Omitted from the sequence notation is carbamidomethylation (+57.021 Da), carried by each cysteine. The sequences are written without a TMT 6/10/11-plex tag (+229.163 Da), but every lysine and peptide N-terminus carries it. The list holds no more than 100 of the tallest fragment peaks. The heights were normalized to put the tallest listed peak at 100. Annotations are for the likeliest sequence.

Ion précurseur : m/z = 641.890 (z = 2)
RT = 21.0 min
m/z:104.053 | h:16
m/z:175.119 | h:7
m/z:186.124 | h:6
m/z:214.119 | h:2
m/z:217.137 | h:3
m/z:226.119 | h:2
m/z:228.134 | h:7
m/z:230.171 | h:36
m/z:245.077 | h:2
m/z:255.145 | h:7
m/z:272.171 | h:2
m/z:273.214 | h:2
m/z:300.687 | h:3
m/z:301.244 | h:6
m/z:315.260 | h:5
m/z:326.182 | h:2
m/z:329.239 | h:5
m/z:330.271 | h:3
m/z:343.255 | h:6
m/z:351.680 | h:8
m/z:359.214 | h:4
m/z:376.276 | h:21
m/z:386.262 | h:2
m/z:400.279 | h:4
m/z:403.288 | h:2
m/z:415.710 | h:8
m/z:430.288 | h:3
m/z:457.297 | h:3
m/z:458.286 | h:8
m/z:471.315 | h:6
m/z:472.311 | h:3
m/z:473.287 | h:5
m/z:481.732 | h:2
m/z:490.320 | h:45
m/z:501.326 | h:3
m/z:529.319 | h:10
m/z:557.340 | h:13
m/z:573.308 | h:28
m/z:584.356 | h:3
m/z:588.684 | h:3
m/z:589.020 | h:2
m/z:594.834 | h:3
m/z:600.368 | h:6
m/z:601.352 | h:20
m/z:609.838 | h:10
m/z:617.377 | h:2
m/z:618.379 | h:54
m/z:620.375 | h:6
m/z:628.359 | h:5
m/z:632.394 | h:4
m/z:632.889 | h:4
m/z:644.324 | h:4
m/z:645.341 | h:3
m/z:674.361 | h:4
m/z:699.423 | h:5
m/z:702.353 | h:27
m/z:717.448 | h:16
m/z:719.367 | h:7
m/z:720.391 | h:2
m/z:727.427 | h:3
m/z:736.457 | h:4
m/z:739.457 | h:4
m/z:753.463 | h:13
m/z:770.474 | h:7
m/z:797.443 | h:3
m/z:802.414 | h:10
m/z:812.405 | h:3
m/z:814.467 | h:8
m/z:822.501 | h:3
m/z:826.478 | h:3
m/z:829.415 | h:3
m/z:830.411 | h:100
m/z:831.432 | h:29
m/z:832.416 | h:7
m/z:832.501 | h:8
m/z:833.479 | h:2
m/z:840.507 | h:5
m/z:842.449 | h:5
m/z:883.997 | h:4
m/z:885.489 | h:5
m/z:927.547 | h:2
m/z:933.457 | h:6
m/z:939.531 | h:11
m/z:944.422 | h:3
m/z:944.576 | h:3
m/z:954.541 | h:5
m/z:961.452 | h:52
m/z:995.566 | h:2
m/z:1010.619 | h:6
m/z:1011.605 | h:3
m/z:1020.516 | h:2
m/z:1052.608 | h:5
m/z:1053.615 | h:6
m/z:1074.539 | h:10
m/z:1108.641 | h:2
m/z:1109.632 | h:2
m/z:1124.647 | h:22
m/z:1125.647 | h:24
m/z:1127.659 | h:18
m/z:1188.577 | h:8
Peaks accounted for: y1 +R at 175.119 | y5 at 584.356 | y7 +LE at 826.478 | y8 +Q at 954.541 | b1 +V at 329.239 | b2 +Q at 457.297 | b4 +LE at 699.423 | b5 +A at 770.474 | b7 +PQ at 995.566 | b8 +L at 1108.641 | a1 at 301.244 | precursor-H2O++ at 632.889 | intact tag at 230.171
Call: VQLEAPQLR
Posterior probability: 70%
Alternatives: LGEPLTVAPR via the M+1 peak (confidence 10%)
The fragments do not clearly separate these candidates.
Observed mass: 1281.765 Da

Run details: Material from Chlamydomonas reinhardtii was analysed. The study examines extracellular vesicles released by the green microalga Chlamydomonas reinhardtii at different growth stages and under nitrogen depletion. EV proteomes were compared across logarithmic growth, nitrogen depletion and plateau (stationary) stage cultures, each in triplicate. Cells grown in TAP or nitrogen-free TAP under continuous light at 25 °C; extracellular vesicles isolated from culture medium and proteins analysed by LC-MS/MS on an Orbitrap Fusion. Recorded for this sample: material: extracellular vesicles from culture medium. Digested with trypsin. These are HCD spectra acquired on Orbitrap Fusion.